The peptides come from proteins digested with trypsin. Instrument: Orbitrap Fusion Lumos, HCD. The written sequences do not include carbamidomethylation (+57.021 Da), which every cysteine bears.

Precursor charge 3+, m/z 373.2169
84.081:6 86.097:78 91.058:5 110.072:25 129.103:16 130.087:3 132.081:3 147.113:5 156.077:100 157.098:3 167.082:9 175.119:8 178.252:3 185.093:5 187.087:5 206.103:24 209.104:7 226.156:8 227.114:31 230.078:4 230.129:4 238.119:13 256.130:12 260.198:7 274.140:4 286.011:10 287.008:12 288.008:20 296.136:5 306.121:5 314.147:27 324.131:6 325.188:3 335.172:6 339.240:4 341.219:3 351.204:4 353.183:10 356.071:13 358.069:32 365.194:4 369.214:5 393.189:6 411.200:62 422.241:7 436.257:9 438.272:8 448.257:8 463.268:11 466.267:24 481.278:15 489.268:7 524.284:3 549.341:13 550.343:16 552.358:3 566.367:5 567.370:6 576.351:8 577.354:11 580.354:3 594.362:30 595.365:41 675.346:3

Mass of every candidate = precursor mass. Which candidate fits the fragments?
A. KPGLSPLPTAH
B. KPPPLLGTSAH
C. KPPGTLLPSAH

C fits best. Series b and y, matched ions: 4 for A, 4 for B and 9 for C.

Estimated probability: 99%
Fragment assignments:
* 84.08 = Imm-K-NH3
* 86.10 = Imm-L/I
* 110.07 = Imm-H
* 156.08 = y1+
* 157.10 = int(PS-CO)
* 167.08 = int(PS-H2O)
* 185.09 = int(PS)
* 206.10 = y4++
* 209.10 = y2-H2O+
* 226.16 = b2+
* 227.11 = y2+
* 238.12 = int(PGT-H2O)
* 256.13 = int(PGT)
* 296.14 = y3-H2O+
* 314.15 = y3+
* 353.18 = int(PPGT)
* 369.21 = int(PGTL)
* 393.19 = y4-H2O+
* 411.20 = y4+
* 463.27 = b5-H2O+
* 466.27 = int(PPGTL)
* 481.28 = b5+
* 524.28 = y5+
* 566.37 = a6+
* 576.35 = b6-H2O+
* 594.36 = b6+